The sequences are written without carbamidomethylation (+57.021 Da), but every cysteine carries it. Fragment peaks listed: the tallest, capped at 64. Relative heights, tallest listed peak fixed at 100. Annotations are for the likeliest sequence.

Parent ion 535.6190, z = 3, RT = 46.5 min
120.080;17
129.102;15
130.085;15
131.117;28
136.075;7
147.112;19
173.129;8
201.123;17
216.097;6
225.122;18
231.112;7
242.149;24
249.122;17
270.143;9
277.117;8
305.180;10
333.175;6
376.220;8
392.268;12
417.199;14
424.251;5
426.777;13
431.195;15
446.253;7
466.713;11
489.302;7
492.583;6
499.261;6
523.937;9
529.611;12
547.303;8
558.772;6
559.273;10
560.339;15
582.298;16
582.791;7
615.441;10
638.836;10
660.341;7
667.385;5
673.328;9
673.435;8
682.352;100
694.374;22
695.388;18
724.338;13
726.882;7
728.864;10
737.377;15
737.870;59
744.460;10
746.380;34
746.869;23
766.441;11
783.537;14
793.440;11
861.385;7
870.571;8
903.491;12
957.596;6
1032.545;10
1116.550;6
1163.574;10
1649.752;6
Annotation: 147.112 [y1]; 305.180 [y3]; 376.220 [y4]; 489.302 [y5]; 560.339 [y6]; 673.435 [y7]; 744.460 [y8]; 1032.545 [y10]; 1163.574 [y11]; 582.298 [y11^2]; 638.836 [y12^2]; 682.352 [y13^2]; 746.380 [y14^2]; 242.149 [b2]; 724.338 [b6]; 861.385 [b7]; 431.195 [b7^2]; 466.713 [b8^2]; 1116.550 [b10]; 558.772 [b10^2]; 129.102 [y1-18]; 130.085 [y1-17]; 737.377 [y14-18^2]; 737.870 [y14-17^2]; 225.122 [b2-17]; 424.251 [b4-18]; 529.611 [precursor-18^3]; 173.129 [int(SL-28)]; 201.123 [int(SL)]; 216.097 [int(QS)]
Leading candidate: IQSLMEHALAIAGTK with a sodium ion in place of a proton (+21.982 Da) (unlocalised)
Est. probability: 0.90
Lower-ranked matches: none found
Measured neutral mass: 1603.835 Da

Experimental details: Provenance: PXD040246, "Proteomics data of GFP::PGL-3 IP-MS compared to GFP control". Sampled organism(s): Caenorhabditis elegans. Sample details: material: embryos; treatment: heat stress (26 °C); extract: GFP-Trap immunoprecipitation. Digestion was done with trypsin. Acquired on Orbitrap Exploris 480 with HCD.